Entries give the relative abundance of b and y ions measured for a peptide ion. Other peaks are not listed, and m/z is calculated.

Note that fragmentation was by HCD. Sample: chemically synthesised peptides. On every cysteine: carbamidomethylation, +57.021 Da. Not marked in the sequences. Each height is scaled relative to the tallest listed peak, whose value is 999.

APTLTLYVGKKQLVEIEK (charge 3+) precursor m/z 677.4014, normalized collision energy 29
147.113 / 160 "y1"
169.097 / 370 "b2"
270.145 / 274 "b3"
276.155 / 121 "y2"
383.229 / 101 "b4"
389.239 / 103 "y3"
429.750 / 12 "y7++"
484.277 / 64 "b5"
493.798 / 70 "y8++"
518.282 / 99 "y4"
557.845 / 38 "y9++"
586.356 / 148 "y10++"
586.856 / 85 "b11++"
597.361 / 38 "b6"
617.350 / 63 "y5"
635.890 / 194 "y11++"
650.885 / 13 "b12++"
707.427 / 21 "b13++"
717.422 / 432 "y12++"
730.435 / 92 "y6"
760.424 / 31 "b7"
773.964 / 395 "y13++"
824.488 / 936 "y14++"
858.493 / 123 "y7"
859.492 / 55 "b8"
881.030 / 533 "y15++"
931.554 / 999 "y16++"
980.080 / 142 "y17++"
986.588 / 77 "y8"
1114.683 / 22 "y9"
1171.704 / 92 "y10"
1172.704 / 47 "b11"
1270.773 / 33 "y11"
1433.836 / 18 "y12"

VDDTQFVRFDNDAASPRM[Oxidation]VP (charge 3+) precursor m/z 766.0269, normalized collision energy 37
116.071 / 922 "y1"
215.103 / 999 "b2"
215.139 / 76 "y2"
308.168 / 75 "y5++"
330.130 / 690 "b3"
431.177 / 317 "b4"
518.276 / 153 "y4"
559.236 / 114 "b5"
615.328 / 505 "y5"
702.360 / 585 "y6"
706.304 / 146 "b6"
762.342 / 141 "b13++"
773.397 / 598 "y7"
795.888 / 278 "y14++"
844.435 / 534 "y8"
869.422 / 531 "y15++"
933.452 / 317 "y16++"
959.461 / 151 "y9"
961.474 / 244 "b8"
967.953 / 211 "b17++"
1041.471 / 254 "b18++"
1041.489 / 254 "y18++"
1073.504 / 165 "y10"
1099.003 / 175 "y19++"
1223.569 / 215 "b10"
1452.639 / 161 "b12"

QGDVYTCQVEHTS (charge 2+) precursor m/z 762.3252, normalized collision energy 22
186.087 / 125 "b2"
207.098 / 61 "y2"
301.114 / 403 "b3"
344.156 / 316 "y3"
400.183 / 486 "b4"
430.682 / 23 "y7++"
473.199 / 335 "y4"
481.206 / 34 "y8++"
562.737 / 283 "y9++"
563.246 / 303 "b5"
572.267 / 285 "y5"
612.272 / 56 "y10++"
659.280 / 128 "b11++"
664.294 / 102 "b6"
669.785 / 31 "y11++"
698.296 / 33 "y12++"
700.326 / 214 "y6"
709.804 / 267 "b12++"
824.324 / 37 "b7"
860.357 / 511 "y7"
952.383 / 47 "b8"
961.404 / 999 "y8"
1051.451 / 53 "b9"
1124.468 / 779 "y9"
1180.494 / 48 "b10"
1223.536 / 136 "y10"
1317.553 / 13 "b11"
1338.563 / 77 "y11"
1395.584 / 60 "y12"

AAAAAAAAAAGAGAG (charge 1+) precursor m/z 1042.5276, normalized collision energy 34
143.081 / 36 "b2"
147.076 / 5 "y2"
204.098 / 9 "y3"
214.119 / 203 "b3"
275.135 / 8 "y4"
285.156 / 410 "b4"
332.156 / 14 "y5"
356.193 / 674 "b5"
403.194 / 21 "y6"
427.230 / 999 "b6"
474.231 / 17 "y7"
498.267 / 986 "b7"
569.304 / 686 "b8"
640.341 / 282 "b9"
711.378 / 43 "b10"
768.400 / 59 "b11"
839.437 / 6 "b12"

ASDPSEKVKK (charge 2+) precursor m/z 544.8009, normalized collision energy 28
147.113 / 471 "y1"
274.103 / 210 "b3"
275.208 / 177 "y2"
408.253 / 999 "y7++"
465.766 / 333 "y8++"
509.282 / 290 "y9++"
814.394 / 238 "b8"
815.499 / 879 "y7"
930.525 / 215 "y8"
942.489 / 262 "b9"

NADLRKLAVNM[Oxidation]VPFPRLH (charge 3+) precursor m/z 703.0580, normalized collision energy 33
156.077 / 177 "y1"
186.087 / 76 "b2"
261.661 / 6 "y4++"
269.161 / 11 "y2"
301.114 / 31 "b3"
335.195 / 4 "y5++"
383.722 / 80 "y6++"
406.243 / 5 "b7++"
414.198 / 7 "b4"
425.262 / 10 "y3"
433.256 / 16 "y7++"
441.761 / 15 "b8++"
491.296 / 23 "b9++"
522.315 / 167 "y4"
548.317 / 27 "b10++"
563.795 / 10 "y9++"
570.299 / 27 "b5"
613.329 / 42 "y10++"
621.835 / 60 "b11++"
669.383 / 52 "y5"
671.369 / 21 "b12++"
698.394 / 17 "b6"
766.436 / 999 "y6"
811.478 / 20 "b7"
865.504 / 79 "y7"
882.516 / 36 "b8"
904.030 / 7 "y15++"
961.543 / 12 "y16++"
976.549 / 7 "b17++"
981.584 / 43 "b9"
1012.540 / 14 "y8"
1095.627 / 17 "b10"
1126.583 / 15 "y9"
1225.651 / 5 "y10"
1242.662 / 6 "b11"
1341.731 / 10 "b12"